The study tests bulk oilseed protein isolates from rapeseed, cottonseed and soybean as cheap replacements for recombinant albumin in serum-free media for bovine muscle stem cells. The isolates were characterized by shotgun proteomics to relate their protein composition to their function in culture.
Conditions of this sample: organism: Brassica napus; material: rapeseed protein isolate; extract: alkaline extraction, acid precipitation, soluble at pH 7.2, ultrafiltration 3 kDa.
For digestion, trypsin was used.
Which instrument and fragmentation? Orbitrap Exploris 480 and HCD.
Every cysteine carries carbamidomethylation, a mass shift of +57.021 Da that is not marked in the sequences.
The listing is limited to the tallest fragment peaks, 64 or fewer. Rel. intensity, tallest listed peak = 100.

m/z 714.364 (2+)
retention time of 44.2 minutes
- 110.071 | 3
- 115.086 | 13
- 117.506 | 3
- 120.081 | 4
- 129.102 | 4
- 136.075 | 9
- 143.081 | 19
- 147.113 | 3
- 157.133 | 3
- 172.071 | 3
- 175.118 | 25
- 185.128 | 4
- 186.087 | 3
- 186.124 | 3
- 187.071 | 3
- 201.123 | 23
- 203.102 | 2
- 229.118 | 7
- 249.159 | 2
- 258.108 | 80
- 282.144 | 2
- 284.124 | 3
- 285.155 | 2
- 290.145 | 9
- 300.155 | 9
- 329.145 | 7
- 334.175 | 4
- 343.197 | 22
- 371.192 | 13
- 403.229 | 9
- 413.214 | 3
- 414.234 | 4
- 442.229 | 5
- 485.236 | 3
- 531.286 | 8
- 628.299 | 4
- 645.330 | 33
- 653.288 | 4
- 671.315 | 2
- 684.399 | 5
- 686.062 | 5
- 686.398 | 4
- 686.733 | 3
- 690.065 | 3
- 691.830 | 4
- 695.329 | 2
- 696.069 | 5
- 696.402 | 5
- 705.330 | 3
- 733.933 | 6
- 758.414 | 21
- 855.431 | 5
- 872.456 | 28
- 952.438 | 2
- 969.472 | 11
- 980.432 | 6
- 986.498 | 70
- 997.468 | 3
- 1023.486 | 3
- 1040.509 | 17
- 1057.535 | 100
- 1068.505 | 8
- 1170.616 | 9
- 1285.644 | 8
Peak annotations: a2 = 115.09, b2 = 143.08, internal-IA-CO = 157.13, y1 = 175.12, internal-IA = 185.13, internal-AN = 186.09, internal-AD = 187.07, internal-DI-CO = 201.12, internal-DI = 229.12, b3 = 258.11, y2 = 290.15, internal-ADI = 300.16, a4 = 343.20, b4 = 371.19, y3 = 403.23, internal-IANN = 413.21, a5 = 414.23, b5 = 442.23, y8-NH3(2+) = 485.24, y4 = 531.29, y5-NH3 = 628.30, y5 = 645.33, b7-NH3 = 653.29, y6 = 758.41, y7-NH3 = 855.43, y7 = 872.46, y8-NH3 = 969.47, y8 = 986.50, y9-NH3 = 1040.51, y9 = 1057.54, y10 = 1170.62, y11 = 1285.64
Sequences that fit: {"AADIANNLNQLDR": "99%"}
Modifications: none
Theoretical neutral mass: 1426.7165 Da
Share of listed intensity explained: 82%
Cleavages seen: 11 of 12
Precursor neutral mass: 1426.713 Da
Order not shown by the fragments: none